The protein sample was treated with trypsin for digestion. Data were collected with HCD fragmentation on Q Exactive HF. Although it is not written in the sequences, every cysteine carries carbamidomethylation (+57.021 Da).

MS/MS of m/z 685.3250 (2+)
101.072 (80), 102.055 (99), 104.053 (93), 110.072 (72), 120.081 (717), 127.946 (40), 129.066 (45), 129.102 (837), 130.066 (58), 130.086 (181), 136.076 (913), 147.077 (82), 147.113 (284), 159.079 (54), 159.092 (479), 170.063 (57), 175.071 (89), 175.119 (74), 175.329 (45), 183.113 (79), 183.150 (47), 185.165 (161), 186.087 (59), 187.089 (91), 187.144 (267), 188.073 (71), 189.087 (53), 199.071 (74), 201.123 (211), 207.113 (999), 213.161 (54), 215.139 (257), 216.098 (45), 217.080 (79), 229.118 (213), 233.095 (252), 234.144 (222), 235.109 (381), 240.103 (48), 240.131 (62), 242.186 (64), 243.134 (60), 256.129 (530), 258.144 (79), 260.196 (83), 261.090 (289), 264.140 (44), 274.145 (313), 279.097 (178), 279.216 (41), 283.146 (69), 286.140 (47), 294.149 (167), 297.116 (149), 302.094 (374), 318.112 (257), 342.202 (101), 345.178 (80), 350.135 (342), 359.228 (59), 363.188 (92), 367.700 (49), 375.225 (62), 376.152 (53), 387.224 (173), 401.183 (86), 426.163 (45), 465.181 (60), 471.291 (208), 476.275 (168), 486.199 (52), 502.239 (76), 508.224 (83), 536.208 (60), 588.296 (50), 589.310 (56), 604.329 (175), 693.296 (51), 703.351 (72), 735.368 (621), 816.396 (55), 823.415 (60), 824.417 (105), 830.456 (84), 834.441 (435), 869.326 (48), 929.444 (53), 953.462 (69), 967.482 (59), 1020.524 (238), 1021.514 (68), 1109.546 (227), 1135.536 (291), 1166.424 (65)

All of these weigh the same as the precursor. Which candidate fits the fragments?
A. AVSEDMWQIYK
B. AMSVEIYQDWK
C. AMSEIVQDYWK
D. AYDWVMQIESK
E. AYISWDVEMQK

AYDWVMQIESK, option D.

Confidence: firm
Identified fragments: 147.113 (y1), 234.144 (y2), 363.188 (y3), 476.275 (y4), 604.329 (y5), 735.368 (y6), 834.441 (y7), 1020.524 (y8), 1135.536 (y9), 235.109 (b2), 350.135 (b3), 536.208 (b4), 129.102 (y1-H2O), 130.086 (y1-NH3), 345.178 (y3-H2O), 207.113 (a2), 401.183 (internal DWV), 101.072 (imm(Q)), 102.055 (imm(E)), 104.053 (imm(M)), 136.076 (imm(Y)), 159.092 (imm(W))